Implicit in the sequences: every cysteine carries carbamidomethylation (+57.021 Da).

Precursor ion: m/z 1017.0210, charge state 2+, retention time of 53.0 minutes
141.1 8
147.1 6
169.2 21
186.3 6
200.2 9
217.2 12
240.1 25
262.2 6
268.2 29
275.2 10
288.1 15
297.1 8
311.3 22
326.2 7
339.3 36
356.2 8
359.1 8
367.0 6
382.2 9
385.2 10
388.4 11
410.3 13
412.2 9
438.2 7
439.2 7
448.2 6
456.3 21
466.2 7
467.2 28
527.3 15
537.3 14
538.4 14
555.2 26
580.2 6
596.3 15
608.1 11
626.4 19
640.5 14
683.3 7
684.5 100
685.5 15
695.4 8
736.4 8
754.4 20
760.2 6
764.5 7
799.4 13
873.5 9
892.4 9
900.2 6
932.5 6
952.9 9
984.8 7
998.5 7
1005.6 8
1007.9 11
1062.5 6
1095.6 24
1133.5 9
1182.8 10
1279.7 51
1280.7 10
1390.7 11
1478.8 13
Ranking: {"SEAPAVAQPSPAQDPAQLQK": "near certain"}
Formula: C87H141N25O31
Bonds covered: 15 of 19
Observed mass: 2032.027 Da
Stretches of unproven order: S1-E2, A12-Q13, P15-Q17
Labelled peaks: 147.1 -> y(1); 217.2 -> b(2); 275.2 -> y(2); 288.1 -> b(3); 385.2 -> b(4); 388.4 -> y(3); 438.2 -> b(5)-H2O; 456.3 -> b(5); 527.3 -> a(6); 537.3 -> b(6)-H2O; 555.2 -> b(6); 626.4 -> b(7); 640.5 -> y(12) 2+; 684.5 -> y(6); 685.5 -> y(6) isotope; 695.4 -> y(13)-H2O 2+; 736.4 -> b(8)-H2O; 754.4 -> b(8); 799.4 -> y(7); 873.5 -> y(17) 2+; 900.2 -> y(18)-H2O 2+; 998.5 -> y(9); 1007.9 -> p-H2O 2+; 1095.6 -> y(10); 1182.8 -> y(11); 1279.7 -> y(12); 1280.7 -> y(12) isotope; 1390.7 -> y(13)-NH3; 1478.8 -> y(14)

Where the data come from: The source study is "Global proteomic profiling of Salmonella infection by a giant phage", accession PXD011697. The origin of the sample is Salmonella phage SPN3US. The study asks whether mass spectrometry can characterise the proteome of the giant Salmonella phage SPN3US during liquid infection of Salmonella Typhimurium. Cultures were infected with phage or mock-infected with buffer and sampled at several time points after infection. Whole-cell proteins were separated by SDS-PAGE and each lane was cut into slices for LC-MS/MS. The sample: material: cells; medium: M9CA medium with glucose. Cleavage enzyme: trypsin. Spectrometer: Orbitrap Fusion Lumos. Fragment m/z values are accurate only to about 0.5.